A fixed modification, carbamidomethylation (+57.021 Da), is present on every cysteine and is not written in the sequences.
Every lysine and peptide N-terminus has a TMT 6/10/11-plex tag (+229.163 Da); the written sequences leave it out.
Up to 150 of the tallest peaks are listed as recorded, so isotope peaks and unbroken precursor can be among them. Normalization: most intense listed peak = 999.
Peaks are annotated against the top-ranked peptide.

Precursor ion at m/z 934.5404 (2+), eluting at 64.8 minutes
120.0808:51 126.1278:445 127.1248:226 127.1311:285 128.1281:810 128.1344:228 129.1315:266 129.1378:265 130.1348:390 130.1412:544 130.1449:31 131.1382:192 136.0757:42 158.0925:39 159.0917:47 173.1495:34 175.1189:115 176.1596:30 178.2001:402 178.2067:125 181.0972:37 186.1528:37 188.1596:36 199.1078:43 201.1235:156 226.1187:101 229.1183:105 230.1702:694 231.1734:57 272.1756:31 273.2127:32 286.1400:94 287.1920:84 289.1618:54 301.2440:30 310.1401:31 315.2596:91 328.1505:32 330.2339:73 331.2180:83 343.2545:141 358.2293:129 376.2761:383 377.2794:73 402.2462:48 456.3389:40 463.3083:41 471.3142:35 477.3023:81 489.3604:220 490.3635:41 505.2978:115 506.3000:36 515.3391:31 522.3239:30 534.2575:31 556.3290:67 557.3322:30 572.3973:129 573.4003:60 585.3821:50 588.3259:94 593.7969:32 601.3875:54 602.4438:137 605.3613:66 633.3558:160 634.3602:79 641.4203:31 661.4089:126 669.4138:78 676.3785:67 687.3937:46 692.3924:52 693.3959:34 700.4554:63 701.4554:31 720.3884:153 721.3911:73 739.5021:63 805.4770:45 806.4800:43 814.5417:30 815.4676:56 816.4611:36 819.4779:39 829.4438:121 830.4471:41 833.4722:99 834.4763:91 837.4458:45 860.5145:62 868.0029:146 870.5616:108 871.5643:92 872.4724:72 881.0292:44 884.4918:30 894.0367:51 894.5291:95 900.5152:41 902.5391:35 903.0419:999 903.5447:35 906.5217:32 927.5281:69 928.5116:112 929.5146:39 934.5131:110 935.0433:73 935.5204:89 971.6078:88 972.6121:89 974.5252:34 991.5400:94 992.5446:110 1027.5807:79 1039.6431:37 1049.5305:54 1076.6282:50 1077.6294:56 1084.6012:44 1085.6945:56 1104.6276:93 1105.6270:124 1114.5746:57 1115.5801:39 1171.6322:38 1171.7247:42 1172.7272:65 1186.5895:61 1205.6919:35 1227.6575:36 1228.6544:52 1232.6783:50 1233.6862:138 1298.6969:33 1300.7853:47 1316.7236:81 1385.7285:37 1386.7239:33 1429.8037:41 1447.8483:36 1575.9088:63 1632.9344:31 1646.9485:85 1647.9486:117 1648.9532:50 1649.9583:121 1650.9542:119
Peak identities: 376.2761 y(1) | 489.3604 y(2) | 287.1920 b(1) | 358.2293 b(2) | 505.2978 b(3) | 633.3558 b(4) | 720.3884 b(5) | 833.4722 b(6) | 991.5400 b(8) | 1104.6276 b(9) | 1232.6783 b(10) | 572.3973 y(3)-CH4SO | 700.4554 y(4)-CH4SO | 860.5145 y(5)-NH3 | 870.5616 y(6)-CH4SO | 971.6078 y(7)-CH4SO | 1171.7247 y(9)-CH4SO | 815.4676 b(6)-H2O | 330.2339 a(2) | 477.3023 a(3) | 605.3613 a(4) | 692.3924 a(5) | 805.4770 a(6) | 1076.6282 a(9) | 902.5391 prec-CH4SO++ | 120.0808 Imm-F | 230.1702 cleaved tag | 126.1278 reporter | 127.1248 reporter | 127.1311 reporter | 128.1281 reporter | 128.1344 reporter | 129.1315 reporter | 129.1378 reporter | 130.1348 reporter | 130.1412 reporter | 130.1449 reporter | 131.1382 reporter | 231.1734 cleaved tag isotope | 377.2794 y(1) isotope | 490.3635 y(2) isotope | 506.3000 b(3) isotope | 573.4003 y(3)-CH4SO isotope | 634.3602 b(4) isotope | 693.3959 a(5) isotope | 701.4554 y(4)-CH4SO isotope | 721.3911 b(5) isotope | 806.4800 a(6) isotope | 834.4763 b(6) isotope | 871.5643 y(6)-CH4SO isotope | 972.6121 y(7)-CH4SO isotope | 992.5446 b(8) isotope | 1077.6294 a(9) isotope | 1105.6270 b(9) isotope
Leading candidate: GAFQSLTGLQM[+15.9949]LK
Chance of being right: 99%
Modifications: oxidation on M11
Elemental formula: C78[13C]8H144N18[15N]2O23S
Matched intensity: 53%
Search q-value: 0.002
Source protein: Carboxypeptidase N subunit 2 (Cpn2, Q9DBB9)
Residues: 187-199
Organism: Mus musculus
Precursor neutral mass: 1867.066 Da

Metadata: The sample was prepared from Mus musculus. Conditions of this sample: run type: fraction series; material: liver; genotype: Hlcs floxed; time: 24 h fasted; tmt mix: eGFP-injected control and iCre-injected Hlcs liver knockout; fraction: 12. The proteins were cleaved with trypsin. Instrument and fragmentation method: Orbitrap Fusion Lumos, HCD.